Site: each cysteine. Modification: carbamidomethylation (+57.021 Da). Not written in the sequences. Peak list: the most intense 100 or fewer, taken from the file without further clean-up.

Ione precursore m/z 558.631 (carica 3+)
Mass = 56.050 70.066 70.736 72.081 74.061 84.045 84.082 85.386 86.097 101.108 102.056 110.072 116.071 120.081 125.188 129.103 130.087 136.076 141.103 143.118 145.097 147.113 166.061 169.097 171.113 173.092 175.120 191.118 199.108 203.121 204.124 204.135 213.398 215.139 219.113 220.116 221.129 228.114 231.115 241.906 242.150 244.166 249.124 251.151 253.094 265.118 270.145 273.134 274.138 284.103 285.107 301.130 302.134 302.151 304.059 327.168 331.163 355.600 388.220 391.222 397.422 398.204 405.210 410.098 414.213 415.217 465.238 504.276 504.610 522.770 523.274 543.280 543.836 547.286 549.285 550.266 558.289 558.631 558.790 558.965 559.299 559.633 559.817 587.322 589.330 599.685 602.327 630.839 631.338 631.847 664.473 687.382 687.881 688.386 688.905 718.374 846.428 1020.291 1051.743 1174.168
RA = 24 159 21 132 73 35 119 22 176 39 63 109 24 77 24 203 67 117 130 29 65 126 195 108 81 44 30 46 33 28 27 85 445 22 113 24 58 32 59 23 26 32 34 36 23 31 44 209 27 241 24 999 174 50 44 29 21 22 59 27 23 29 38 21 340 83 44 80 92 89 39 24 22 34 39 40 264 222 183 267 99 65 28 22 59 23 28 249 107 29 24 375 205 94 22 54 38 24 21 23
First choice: YHLGANYIRPTPSGK (0.90)
PTMs: none
Backbone bonds with an ion: 7 of 14
Protein match: 2-oxoglutarate dehydrogenase, mitochondrial (CNAG_03674, J9VKN8)
Protein positions: 348-362
Protein's organism: Cryptococcus neoformans
Explained peaks: imm P = 70.066, y1²⁺ = 74.061, imm K-NH3 = 84.082, imm L/I = 86.097, imm K = 101.108, imm H = 110.072, y1-H2O = 129.103, y1-NH3 = 130.087, imm Y = 136.076, int LG-CO = 143.118, y1 = 147.113, int LG = 171.113, int PT = 199.108, y2 = 204.135, int LGA = 242.150, int HL = 251.151, a2 = 273.134, a2 iso1 = 274.138, b2 = 301.130, b2 iso1 = 302.134, y4 = 388.220, b3 = 414.213, b3 iso1 = 415.217, y14³⁺ = 504.276, y14³⁺ iso1 = 504.610, p³⁺ = 558.631, p³⁺ iso1 = 558.965, p³⁺ iso2 = 559.299, p³⁺ iso3 = 559.633, y11²⁺ = 602.327, y12²⁺ = 630.839, y12²⁺ iso1 = 631.338, y13²⁺ = 687.382, y13²⁺ iso1 = 687.881, y13²⁺ iso2 = 688.386

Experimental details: The material is from Cryptococcus neoformans VNI. Experimental condition: strain: clinical isolate 2807 (VNI); material: cytoplasmic protein extract of yeast cells; medium: minimal medium. Enzyme used for proteolysis: trypsin. MS/MS acquired on Q Exactive HF.